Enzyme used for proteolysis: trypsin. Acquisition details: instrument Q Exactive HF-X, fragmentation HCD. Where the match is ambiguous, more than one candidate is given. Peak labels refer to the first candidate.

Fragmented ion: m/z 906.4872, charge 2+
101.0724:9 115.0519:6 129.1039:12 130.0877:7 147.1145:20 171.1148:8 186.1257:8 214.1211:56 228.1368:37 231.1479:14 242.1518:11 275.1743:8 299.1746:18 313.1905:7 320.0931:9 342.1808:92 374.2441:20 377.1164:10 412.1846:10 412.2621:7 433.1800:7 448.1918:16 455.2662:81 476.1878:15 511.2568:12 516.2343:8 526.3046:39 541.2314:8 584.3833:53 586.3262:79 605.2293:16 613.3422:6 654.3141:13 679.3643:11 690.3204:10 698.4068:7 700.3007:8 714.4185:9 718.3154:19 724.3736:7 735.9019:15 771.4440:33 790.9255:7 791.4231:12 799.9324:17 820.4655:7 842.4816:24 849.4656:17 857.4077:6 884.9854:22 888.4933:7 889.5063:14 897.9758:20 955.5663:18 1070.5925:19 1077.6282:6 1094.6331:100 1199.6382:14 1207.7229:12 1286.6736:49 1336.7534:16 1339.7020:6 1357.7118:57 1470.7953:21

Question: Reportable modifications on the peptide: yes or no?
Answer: Yes. The peptide carries the following: carbamylation on the N-terminus.

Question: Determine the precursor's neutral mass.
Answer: Subtract 1.00728 from the m/z and multiply the result by 2: 1810.960 Da.

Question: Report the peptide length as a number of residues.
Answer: Peptide length = 17 residues.

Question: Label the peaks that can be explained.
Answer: 147.1145 (y1 +K) | 374.2441 (y3 +NI) | 586.3262 (y5 +PD) | 714.4185 (y6 +K) | 771.4440 (y7 +G) | 842.4816 (y8 +A) | 955.5663 (y9 +L) | 1070.5925 (y10 +D) | 1199.6382 (y11 +E) | 1286.6736 (y12 +S) | 1357.7118 (y13 +A) | 679.3643 (y13++) | 1470.7953 (y14 +L) | 735.9019 (y14++) | 799.9324 (y15++ +Q) | 849.4656 (y16++ +V) | 115.0519 (b1 +[Carbamyl]-A) | 214.1211 (b2 +V) | 342.1808 (b3 +Q) | 455.2662 (b4 +L) | 526.3046 (b5 +A) | 613.3422 (b6 +S) | 857.4077 (b8 +ED) | 129.1039 (y1-H2O) | 130.0877 (y1-NH3) | 1339.7020 (y13-H2O) | 790.9255 (y15-H2O++) | 791.4231 (y15-NH3++) | 724.3736 (b7-H2O) | 186.1257 (a2) | 897.9758 (parent-NH3++) | 228.1368 (int VQ) | 242.1518 (int QL) | 313.1905 (int QLA) | 412.2621 (int VQLA) | 101.0724 (imm Q)

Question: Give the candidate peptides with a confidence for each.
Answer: [Carbamyl]-AVQLASEDLAGKPDNIK
Reliability: fairly high, 90%

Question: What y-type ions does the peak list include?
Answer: y1, y3, y5, y6, y7, y8, y9, y10, y11, y12, y13, y14, y15 and y16.

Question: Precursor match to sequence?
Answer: With a calculated m/z of 906.4785, the error comes to +9.6 ppm.

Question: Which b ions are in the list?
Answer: b1, b2, b3, b4, b5, b6 and b8.